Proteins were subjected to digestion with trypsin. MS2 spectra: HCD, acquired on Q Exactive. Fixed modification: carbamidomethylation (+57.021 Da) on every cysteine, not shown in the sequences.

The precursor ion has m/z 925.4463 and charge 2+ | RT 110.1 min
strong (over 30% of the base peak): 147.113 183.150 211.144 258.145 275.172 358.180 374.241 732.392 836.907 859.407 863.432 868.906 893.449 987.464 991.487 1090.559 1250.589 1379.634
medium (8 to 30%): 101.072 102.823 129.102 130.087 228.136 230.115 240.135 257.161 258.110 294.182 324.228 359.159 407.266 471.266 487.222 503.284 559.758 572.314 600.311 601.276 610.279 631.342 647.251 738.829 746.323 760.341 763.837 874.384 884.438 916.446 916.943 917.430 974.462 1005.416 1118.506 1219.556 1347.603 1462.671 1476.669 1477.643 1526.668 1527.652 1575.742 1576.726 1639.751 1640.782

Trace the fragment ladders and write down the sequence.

Converting the precursor at m/z 925.4463 (2+) to neutral mass gives 1848.878 Da.

y ladder from the C-terminus, baseline water + proton = 19.018:
y1 147.113: +128.095 = K
y2 275.172: +128.059 = Q
y3 374.241: +99.069 = V
y4 503.284: +129.043 = E
y5 631.342: +128.058 = Q
y6 732.392: +101.050 = T
y7 863.432: +131.040 = M
y8 991.487: +128.055 = Q
y9 1090.559: +99.072 = V
y10 1250.589: +160.030 = C(+57.02)
y11 1379.634: +129.045 = E
y12 1526.668: +147.034 = M(+15.99)
y13 1639.751: +113.083 = L/I
Step from the last y ion to MH+: 210.13 = a gap consistent with L/I + P

b ladder (N-terminus first), start = proton (1.007):
b2 211.144: +210.137 = a gap consistent with L/I + P
b3 324.228: +113.084 = L/I
b4 471.266: +147.038 = M(+15.99)
b5 600.311: +129.045 = E
b6 760.341: +160.030 = C(+57.02)
b7 859.407: +99.066 = V
b8 987.464: +128.057 = Q
b9 1118.506: +131.042 = M
b10 1219.556: +101.050 = T
b11 1347.603: +128.047 = Q

Reading, N- to C-terminus: <gap 210.137>LM[Oxidation]ECVQMTQEVQK (unresolved stretches are given as masses). Mass does not tell L from I, so L stands for either.

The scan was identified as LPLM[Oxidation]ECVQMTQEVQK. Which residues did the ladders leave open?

Gap 210.137 -> LP (210.137)
Its calculated mass is 1848.878 Da, and the precursor gives 1848.878.

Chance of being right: 0.99
Peaks accounted for: y1 +K at 147.11 | y2 +Q at 275.17 | y3 +V at 374.24 | y4 +E at 503.28 | y5 +Q at 631.34 | y6 +T at 732.39 | y7 +M at 863.43 | y8 +Q at 991.49 | y9 +V at 1090.56 | y10 +C at 1250.59 | y11 +E at 1379.63 | y12 +M[Oxidation] at 1526.67 | y12++ at 763.84 | y13 +L at 1639.75 | y14++ +P at 868.91 | b2 +LP at 211.14 | b3 +L at 324.23 | b4 +M[Oxidation] at 471.27 | b5 +E at 600.31 | b6 +C at 760.34 | b7 +V at 859.41 | b8 +Q at 987.46 | b9 +M at 1118.51 | b10 +T at 1219.56 | b11 +Q at 1347.60 | b12 +E at 1476.67 | y1-H2O at 129.10 | y1-NH3 at 130.09 | y2-H2O at 257.16 | y2-NH3 at 258.15 | y8-NH3 at 974.46 | y12-CH4SO at 1462.67 | y14-CH4SO++ at 836.91 | b4-CH4SO at 407.27 | a2 at 183.15 | a5 at 572.31 | precursor-CH4SO++ at 893.45 | precursor-H2O++ at 916.45 | precursor-NH3++ at 916.94 | internal-VQ at 228.14 | internal-TQ at 230.12 | internal-QE at 258.11 | internal-PLM[Oxidation] at 358.18 | internal-TQE at 359.16 | internal-PLM[Oxidation]E at 487.22 | internal-PLM[Oxidation]EC at 647.25 | internal-PLM[Oxidation]ECV at 746.32 | imm Q at 101.07